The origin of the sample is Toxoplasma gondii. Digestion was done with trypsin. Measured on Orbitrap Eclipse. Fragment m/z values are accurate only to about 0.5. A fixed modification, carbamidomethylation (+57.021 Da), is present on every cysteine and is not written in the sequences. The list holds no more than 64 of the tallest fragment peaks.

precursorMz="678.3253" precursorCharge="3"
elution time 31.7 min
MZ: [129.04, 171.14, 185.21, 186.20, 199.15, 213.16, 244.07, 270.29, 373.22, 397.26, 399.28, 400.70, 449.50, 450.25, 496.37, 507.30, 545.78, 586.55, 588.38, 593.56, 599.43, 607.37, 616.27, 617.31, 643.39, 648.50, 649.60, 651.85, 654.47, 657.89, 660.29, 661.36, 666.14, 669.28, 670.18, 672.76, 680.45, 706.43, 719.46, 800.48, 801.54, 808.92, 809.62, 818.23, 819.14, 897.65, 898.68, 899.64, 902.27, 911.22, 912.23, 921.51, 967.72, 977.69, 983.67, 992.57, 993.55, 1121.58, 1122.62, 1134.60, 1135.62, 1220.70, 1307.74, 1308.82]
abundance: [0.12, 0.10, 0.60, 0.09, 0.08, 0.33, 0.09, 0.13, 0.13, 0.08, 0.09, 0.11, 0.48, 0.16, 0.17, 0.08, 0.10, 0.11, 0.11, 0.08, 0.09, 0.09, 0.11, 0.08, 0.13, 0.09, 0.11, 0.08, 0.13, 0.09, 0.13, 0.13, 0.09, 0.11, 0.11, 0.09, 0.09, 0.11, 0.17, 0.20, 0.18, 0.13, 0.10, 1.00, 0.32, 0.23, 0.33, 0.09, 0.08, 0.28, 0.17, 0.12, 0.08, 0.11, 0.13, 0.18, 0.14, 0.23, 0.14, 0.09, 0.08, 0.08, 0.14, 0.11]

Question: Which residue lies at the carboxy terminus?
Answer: Residue: lysine (K).

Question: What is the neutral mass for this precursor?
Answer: 2031.954 Da, obtained as 3 × (m/z − 1.00728).

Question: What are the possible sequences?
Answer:
- VLGEPTESVEASDAEDEKK [99%]

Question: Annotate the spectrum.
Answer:
818.23,y(15)++
185.21,a(2)
213.16,b(2)
911.22,y(17)++
1121.58,y(10)
992.57,y(9)
496.37,b(5)
719.46,y(6)
993.55,y(9) M+1
1122.62,y(10) M+1
1307.74,y(12)
654.47,y(12)++
270.29,b(3)
921.51,y(8)
1308.82,y(12) M+1
648.50,y(5)
399.28,b(4)
657.89,b(13)++
967.72,y(18)++
1220.70,y(11)